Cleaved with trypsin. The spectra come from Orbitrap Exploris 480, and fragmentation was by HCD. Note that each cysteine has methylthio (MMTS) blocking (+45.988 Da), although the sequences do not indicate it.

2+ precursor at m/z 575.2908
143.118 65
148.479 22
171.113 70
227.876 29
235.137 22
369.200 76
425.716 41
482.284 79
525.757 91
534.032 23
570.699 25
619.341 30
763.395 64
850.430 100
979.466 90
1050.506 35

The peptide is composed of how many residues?
It contains 11 residues.

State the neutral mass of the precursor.
1148.567 Da, i.e. (m/z − 1.00728) × 2.

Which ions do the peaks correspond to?
y3 +HGR at 369.200; y4 +L at 482.284; y5 +H at 619.341; y7 +GS at 763.395; y8 +S at 850.430; y8^2 at 425.716; y9 +E at 979.466; y10 +A at 1050.506; y10^2 at 525.757; b2 +VA at 171.113; a2 at 143.118

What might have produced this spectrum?
VAESGSHLHGR 99%

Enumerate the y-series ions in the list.
y3, y4, y5, y7, y8, y9 and y10.

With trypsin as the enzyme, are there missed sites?
It has none.

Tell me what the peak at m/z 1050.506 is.
The signal at m/z 1050.506 is annotated y10: the last 10 residues (AESGSHLHGR), charge 1+.